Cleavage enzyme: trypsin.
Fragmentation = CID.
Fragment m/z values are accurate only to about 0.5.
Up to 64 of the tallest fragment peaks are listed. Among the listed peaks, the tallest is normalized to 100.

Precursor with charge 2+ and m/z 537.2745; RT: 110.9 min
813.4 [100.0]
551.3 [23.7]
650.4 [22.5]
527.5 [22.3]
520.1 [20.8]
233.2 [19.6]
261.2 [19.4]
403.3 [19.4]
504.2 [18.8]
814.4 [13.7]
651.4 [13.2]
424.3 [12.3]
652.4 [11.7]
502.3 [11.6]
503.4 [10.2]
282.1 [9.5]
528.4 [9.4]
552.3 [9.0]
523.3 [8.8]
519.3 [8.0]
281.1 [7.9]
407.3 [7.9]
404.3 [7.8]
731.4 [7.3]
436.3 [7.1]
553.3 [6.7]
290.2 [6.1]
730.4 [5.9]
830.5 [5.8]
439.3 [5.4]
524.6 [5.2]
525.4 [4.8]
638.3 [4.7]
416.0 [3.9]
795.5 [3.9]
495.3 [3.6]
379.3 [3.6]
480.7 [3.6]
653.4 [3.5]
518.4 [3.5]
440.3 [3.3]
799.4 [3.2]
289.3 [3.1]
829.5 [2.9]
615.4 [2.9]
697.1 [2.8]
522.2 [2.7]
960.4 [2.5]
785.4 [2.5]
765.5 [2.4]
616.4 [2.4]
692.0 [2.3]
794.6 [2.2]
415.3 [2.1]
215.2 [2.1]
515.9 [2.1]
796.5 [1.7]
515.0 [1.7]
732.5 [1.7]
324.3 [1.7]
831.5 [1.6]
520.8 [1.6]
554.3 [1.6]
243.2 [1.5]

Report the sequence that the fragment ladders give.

For the precursor at m/z 537.2745 in charge state 2+, the neutral mass is 1072.534 Da.

y ions in order from the C-terminus, measured from water plus a proton (19.018):
y? 289.3: +270.3 = a gap that fits N + R (order open)
y? 436.3: +147.0 = F
y? 551.3: +115.0 = D
y? 650.4: +99.1 = V
y? 813.4: +163.0 = Y
y? 960.4: +147.0 = F
Beyond the last y ion, up to the whole peptide (MH+): 113.1 = L/I

b series | from N-terminus | start H+ (1.007):
b2 261.2: +260.2 = a gap that fits E + M, or F + L/I, or L/I + M(+15.99), or P + Y (order open)
b3 424.3: +163.1 = Y
b4 523.3: +99.0 = V
b5 638.3: +115.0 = D
b6 785.4: +147.1 = F
From: last b ion; to: whole peptide (MH+ - H2O); difference: 270.1 = a gap that fits N + R (order open)

Putting the steps together: LFYVDF(270.3 Da). This is not a full sequence. Any L could be I.

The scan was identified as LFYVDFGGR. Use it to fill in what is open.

- GGR: calculated 270.144, observed 270.3
Total: 1072.534 Da calculated, 1072.534 Da from the precursor.

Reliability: 99%
Peak annotations: 215.2 = y2-NH3 | 233.2 = a2 | 243.2 = b2-H2O | 261.2 = b2 | 289.3 = y3 | 424.3 = b3 | 436.3 = y4 | 495.3 = a4 | 523.3 = b4 | 551.3 = y5 | 552.3 = y5 iso1 | 638.3 = b5 | 650.4 = y6 | 785.4 = b6 | 795.5 = y7-H2O | 796.5 = y7-H2O iso1 | 813.4 = y7 | 814.4 = y7 iso1 | 960.4 = y8